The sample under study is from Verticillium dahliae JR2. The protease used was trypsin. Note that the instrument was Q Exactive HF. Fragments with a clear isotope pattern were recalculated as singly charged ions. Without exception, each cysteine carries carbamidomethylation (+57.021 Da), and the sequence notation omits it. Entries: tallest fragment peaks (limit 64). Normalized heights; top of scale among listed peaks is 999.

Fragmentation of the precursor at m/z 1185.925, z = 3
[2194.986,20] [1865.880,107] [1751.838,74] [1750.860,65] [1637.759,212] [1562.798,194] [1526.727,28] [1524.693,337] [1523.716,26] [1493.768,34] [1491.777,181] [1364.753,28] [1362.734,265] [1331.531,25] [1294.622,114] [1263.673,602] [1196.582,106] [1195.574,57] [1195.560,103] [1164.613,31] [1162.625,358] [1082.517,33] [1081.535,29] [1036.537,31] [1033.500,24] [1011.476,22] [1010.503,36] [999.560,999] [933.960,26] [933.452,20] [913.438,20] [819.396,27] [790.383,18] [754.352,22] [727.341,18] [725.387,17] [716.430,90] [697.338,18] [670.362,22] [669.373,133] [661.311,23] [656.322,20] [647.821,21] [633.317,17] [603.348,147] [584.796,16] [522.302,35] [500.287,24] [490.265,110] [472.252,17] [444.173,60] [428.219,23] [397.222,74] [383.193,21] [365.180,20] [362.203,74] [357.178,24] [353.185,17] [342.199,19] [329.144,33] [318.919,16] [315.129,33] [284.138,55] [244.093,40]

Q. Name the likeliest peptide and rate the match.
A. LASLHFPEDANVN(+0.98)DILDQAEVTYPWLLQSGAK (confidence 0.95)

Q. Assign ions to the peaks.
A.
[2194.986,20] [?] [1865.880,107] [b17] [1751.838,74] [?] [1750.860,65] [b16] [1637.759,212] [b15] [1562.798,194] [y14] [1526.727,28] [?] [1524.693,337] [b14] [1523.716,26] [?] [1493.768,34] [?] [1491.777,181] [y13] [1364.753,28] [?] [1362.734,265] [y12] [1331.531,25] [?] [1294.622,114] [b12] [1263.673,602] [y11] [1196.582,106] [?] [1195.574,57] [b11] [1195.560,103] [?] [1164.613,31] [?] [1162.625,358] [y10] [1082.517,33] [?] [1081.535,29] [b10] [1036.537,31] [?] [1033.500,24] [?] [1011.476,22] [?] [1010.503,36] [b9] [999.560,999] [y9] [933.960,26] [b17++ iso1] [933.452,20] [b17++] [913.438,20] [?] [819.396,27] [b15++] [790.383,18] [?] [754.352,22] [b14-NH3++] [727.341,18] [?] [725.387,17] [?] [716.430,90] [y7] [697.338,18] [?] [670.362,22] [?] [669.373,133] [b6] [661.311,23] [?] [656.322,20] [?] [647.821,21] [b12++] [633.317,17] [?] [603.348,147] [y6] [584.796,16] [?] [522.302,35] [b5] [500.287,24] [y9++] [490.265,110] [y5] [472.252,17] [y5-H2O] [444.173,60] [NVN(+0.98)D internal] [428.219,23] [?] [397.222,74] [PWL internal] [383.193,21] [?] [365.180,20] [?] [362.203,74] [y4] [357.178,24] [LDQ internal] [353.185,17] [?] [342.199,19] [DIL internal] [329.144,33] [NVN(+0.98) internal] [318.919,16] [?] [315.129,33] [DQA internal] [284.138,55] [PW internal] [244.093,40] [DQ internal]

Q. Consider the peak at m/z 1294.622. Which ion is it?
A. m/z 1294.622, ion b12, the first 12 residues (LASLHFPEDANV), charge 1+.

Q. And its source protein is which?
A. ATP citrate synthase (VDGE_06973, A0A444SB98), residues 80 to 111 (other genes whose proteins hold it: 1).

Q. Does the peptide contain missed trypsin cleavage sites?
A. None present.